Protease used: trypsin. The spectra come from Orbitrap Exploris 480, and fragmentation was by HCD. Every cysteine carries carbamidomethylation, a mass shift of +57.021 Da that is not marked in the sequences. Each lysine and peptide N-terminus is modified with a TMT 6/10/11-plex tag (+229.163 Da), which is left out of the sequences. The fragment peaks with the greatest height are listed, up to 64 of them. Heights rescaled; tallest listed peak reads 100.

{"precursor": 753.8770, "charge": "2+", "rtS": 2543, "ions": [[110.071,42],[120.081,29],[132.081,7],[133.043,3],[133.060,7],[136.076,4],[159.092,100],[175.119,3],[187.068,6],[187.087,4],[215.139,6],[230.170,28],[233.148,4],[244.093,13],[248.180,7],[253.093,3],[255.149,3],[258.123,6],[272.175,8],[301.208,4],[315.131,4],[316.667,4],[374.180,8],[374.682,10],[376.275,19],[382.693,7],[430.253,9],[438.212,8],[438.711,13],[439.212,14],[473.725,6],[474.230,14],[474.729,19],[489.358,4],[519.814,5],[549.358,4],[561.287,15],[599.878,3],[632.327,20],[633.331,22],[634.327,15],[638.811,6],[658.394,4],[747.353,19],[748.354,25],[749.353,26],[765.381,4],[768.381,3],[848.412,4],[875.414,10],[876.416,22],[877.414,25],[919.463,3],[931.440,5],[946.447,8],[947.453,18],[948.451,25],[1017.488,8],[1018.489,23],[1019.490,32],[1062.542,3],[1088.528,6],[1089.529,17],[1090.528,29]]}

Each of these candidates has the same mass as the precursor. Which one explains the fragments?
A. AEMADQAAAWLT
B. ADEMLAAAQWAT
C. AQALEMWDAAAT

Choice A, AEMADQAAAWLT.

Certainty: almost certain, 99%
Fragment annotation: 159.092 W immonium | 215.139 y2-H2O | 230.170 cleaved tag | 233.148 y2 | 301.208 b1 | 315.131 internal ADQ | 430.253 b2 | 561.287 b3 | 632.327 b4 | 747.353 b5 | 875.414 b6 | 946.447 b7 | 1017.488 b8 | 1088.528 b9